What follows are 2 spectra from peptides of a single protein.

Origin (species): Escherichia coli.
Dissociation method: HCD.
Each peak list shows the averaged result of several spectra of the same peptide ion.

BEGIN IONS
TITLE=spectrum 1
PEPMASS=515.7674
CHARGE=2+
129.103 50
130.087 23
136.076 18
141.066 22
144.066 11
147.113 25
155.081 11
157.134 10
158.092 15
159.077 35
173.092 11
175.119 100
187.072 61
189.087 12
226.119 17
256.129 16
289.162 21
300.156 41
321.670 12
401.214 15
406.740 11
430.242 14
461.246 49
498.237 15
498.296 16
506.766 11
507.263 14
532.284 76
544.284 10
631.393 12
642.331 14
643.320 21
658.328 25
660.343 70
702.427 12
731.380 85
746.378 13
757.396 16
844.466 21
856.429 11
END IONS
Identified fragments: 175.119 is y1, 461.246 is y4, 532.284 is y5, 660.343 is y6, 731.380 is y7, 844.466 is y8, 187.072 is b2, 300.156 is b3, 158.092 is y1-17, 642.331 is y6-18, 643.320 is y6-17, 321.670 is y6-18^2, 159.077 is a2, 506.766 is prec-18^2, 507.263 is prec-18^2 isotope
Peptide: GELAQAGTQR - 0.99

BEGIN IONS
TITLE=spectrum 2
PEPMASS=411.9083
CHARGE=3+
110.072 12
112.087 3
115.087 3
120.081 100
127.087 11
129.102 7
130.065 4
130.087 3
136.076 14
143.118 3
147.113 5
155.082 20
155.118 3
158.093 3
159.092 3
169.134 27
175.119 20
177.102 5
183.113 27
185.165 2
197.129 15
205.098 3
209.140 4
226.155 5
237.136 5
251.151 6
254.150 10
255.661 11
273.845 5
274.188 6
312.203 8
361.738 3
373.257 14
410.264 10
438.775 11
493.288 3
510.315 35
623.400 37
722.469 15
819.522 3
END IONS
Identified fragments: 175.119 is y1, 274.188 is y2, 373.257 is y3, 510.315 is y4, 255.661 is y4^2, 623.400 is y5, 312.203 is y5^2, 722.469 is y6, 361.738 is y6^2, 819.522 is y7, 410.264 is y7^2, 438.775 is y8^2, 158.093 is y1-17, 493.288 is y4-17, 183.113 is a2, 127.087 is internal-GP-28, 155.082 is internal-GP, 169.134 is internal-PV-28, 177.102 is internal-FG-28, 197.129 is internal-PV, 205.098 is internal-FG, 209.140 is internal-HV-28, 237.136 is internal-HV, 251.151 is internal-LH, 254.150 is internal-GPV, 110.072 is imm H, 112.087 is imm R-17, 120.081 is imm F
Peptide: E[Glu->pyro-Glu]VFGPVLHVVR - 0.99

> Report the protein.
Bifunctional protein PutA (putA, P09546).

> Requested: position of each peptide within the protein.
EVFGPVLHVVR (1018-1028), GELAQAGTQR (1164-1173).

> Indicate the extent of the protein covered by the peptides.
21/1320 residues (2%).